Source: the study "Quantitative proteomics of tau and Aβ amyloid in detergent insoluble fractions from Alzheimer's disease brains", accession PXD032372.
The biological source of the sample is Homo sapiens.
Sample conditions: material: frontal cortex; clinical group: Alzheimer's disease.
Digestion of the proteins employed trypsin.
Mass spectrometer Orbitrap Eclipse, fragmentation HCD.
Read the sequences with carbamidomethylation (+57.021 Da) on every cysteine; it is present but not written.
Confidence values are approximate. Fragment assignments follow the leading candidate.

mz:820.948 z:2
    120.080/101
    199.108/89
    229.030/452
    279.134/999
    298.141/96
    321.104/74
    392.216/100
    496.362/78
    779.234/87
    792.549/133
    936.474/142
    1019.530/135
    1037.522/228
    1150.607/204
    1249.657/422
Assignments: 279.134 is y2, 392.216 is y3, 936.474 is b8, 1037.522 is b9, 1150.607 is b10
Match: TLEQVLHDTIVLPY (strong, 90%)
Modifications: none
Calculated mass: 1639.8821 Da
Backbone bonds with an ion: 5 of 13
Source protein: A-kinase anchor protein 10, mitochondrial (AKAP10, O43572)
Protein positions: 125-138
Organism: Homo sapiens
Measured neutral mass: 1639.881 Da